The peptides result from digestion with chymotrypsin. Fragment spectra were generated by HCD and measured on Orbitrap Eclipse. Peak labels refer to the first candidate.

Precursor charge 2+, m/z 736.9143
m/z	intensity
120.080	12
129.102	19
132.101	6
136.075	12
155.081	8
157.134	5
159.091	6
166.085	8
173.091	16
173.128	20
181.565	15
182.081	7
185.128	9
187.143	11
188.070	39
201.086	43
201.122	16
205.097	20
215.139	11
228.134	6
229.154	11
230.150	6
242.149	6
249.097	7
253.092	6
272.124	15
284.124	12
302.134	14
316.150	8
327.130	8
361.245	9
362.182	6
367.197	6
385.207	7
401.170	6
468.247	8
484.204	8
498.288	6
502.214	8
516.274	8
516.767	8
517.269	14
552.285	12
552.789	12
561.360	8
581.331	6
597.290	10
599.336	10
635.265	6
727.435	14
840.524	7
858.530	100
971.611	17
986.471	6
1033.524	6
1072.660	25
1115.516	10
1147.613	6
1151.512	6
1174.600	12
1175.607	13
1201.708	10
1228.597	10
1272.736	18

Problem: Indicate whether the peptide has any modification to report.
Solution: No modifications to list.

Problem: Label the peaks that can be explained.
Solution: 132.101 = y1; 361.245 = y3; 561.360 = y5; 858.530 = y8; 971.611 = y9; 1072.660 = y10; 1201.708 = y11; 1272.736 = y12; 201.086 = b2; 272.124 = b3; 401.170 = b4; 502.214 = b5; 840.524 = y8-H2O; 484.204 = b5-H2O; 597.290 = b6-H2O; 173.091 = a2; 284.124 = int(AET-H2O); 302.134 = int(AET); 385.207 = int(PSLS); 498.288 = int(PSLSI); 599.336 = int(PSLSIT)

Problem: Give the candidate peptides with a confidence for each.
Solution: AEAETLPSLSITKL, probability 0.99

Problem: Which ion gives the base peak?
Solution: Identity of m/z 858.530: y8 - the last 8 residues (PSLSITKL), charge 1+.

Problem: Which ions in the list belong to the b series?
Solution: b2, b3, b4 and b5.